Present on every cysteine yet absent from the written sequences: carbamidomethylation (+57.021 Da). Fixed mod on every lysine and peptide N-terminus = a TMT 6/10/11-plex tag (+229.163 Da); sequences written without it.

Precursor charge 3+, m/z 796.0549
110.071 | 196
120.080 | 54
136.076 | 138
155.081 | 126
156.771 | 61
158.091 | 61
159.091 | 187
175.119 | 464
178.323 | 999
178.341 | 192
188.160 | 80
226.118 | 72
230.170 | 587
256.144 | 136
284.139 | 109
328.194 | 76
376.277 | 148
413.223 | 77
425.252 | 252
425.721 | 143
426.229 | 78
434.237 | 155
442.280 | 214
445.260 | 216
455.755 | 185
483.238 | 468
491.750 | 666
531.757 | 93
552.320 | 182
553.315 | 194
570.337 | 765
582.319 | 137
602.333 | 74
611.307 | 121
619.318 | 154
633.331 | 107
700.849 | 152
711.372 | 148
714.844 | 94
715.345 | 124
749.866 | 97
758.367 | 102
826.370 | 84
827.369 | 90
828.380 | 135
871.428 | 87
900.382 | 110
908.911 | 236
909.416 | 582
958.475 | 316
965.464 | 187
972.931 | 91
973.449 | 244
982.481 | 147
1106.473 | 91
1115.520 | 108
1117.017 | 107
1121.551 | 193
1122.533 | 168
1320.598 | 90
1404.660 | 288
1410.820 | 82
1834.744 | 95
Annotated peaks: 570.337 -> y5, 491.750 -> b6^2, 230.170 -> cleaved tag, 483.238 -> b6-17^2, 175.119 -> y1, 958.475 -> y8, 1404.660 -> y11, 425.252 -> y4-17, 908.911 -> b12^2, 445.260 -> b2, 442.280 -> y4, 110.071 -> immonium H, 553.315 -> y5-17, 1121.551 -> y9, 965.464 -> b6-17, 159.091 -> immonium W, 434.237 -> b5^2, 711.372 -> b4, 982.481 -> b6, 425.721 -> b5-17^2, 136.076 -> immonium Y, 582.319 -> b3, 256.144 -> int(PW-28), 155.081 -> int(PG), 715.345 -> b9^2+i, 284.139 -> int(PW), 758.367 -> b10^2, 714.844 -> b9^2, 531.757 -> b7-17^2, 972.931 -> b13^2, 871.428 -> y7, 328.194 -> y3-17, 226.118 -> int(QP), 158.091 -> y1-17
Possible sequences: {"SQHERDPWYSWDQPGLR": 0.99}
Monoisotopic mass: 2385.1453 Da | Precursor mass error: -1.0 ppm | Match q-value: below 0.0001 | From protein: NADH dehydrogenase [ubiquinone] 1 beta subcomplex subunit 8, mitochondrial (NDUFB8, O95169) | Protein positions: 82-98 | Protein's organism: Homo sapiens | Precursor neutral mass: 2385.143 Da

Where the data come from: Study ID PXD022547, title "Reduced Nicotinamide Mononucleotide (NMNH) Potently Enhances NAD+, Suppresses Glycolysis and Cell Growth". The sample was taken from Homo sapiens. Sample details: material: cultured cells. Peptides were produced with trypsin as the protease. The instrument was Orbitrap Fusion Lumos, and the fragmentation method was HCD.